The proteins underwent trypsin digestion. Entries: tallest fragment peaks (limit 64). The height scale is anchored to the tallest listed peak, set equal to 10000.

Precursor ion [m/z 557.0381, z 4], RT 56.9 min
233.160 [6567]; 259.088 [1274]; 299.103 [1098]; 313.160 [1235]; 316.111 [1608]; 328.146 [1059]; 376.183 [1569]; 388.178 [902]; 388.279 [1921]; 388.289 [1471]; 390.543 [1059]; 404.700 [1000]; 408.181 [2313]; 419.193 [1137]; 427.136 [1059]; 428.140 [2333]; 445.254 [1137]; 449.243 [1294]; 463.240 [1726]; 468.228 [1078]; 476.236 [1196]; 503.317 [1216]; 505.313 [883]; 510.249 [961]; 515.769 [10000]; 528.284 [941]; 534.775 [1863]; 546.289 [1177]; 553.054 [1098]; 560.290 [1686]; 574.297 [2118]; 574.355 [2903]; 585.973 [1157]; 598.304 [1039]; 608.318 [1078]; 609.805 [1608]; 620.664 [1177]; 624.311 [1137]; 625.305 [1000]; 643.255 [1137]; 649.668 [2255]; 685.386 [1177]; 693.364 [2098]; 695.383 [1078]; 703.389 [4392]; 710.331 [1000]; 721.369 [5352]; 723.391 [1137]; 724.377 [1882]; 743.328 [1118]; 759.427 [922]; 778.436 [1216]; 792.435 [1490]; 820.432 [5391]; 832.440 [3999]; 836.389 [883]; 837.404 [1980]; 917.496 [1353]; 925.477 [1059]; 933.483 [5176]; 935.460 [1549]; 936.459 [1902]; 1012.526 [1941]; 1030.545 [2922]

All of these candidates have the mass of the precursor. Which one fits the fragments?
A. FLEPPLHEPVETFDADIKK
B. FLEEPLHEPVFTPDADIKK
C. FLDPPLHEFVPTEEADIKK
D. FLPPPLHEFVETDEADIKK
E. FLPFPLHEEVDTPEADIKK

Option C, FLDPPLHEFVPTEEADIKK. Matched b and y ions: 4 for A, 4 for B, 13 for C, 6 for D and 6 for E.

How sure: very strong, 99%
Marked peaks:
- 515.769: y9²⁺
- 233.160: a2
- 820.432: b7
- 933.483: y8
- 703.389: y6
- 832.440: y7
- 1030.545: y9
- 574.355: y5
- 574.297: PPLHE internal
- 693.364: y18³⁺
- 1012.526: y9-H2O
- 316.111: EAD internal
- 376.183: b3
- 792.435: a7
- 388.289: y3
- 503.317: y4
- 685.386: y6-H2O
- 445.254: PPLH internal
- 624.311: PLHEF internal
- 643.255: PTEEAD internal
- 328.146: PTE internal
- 925.477: y16²⁺
- 598.304: b10²⁺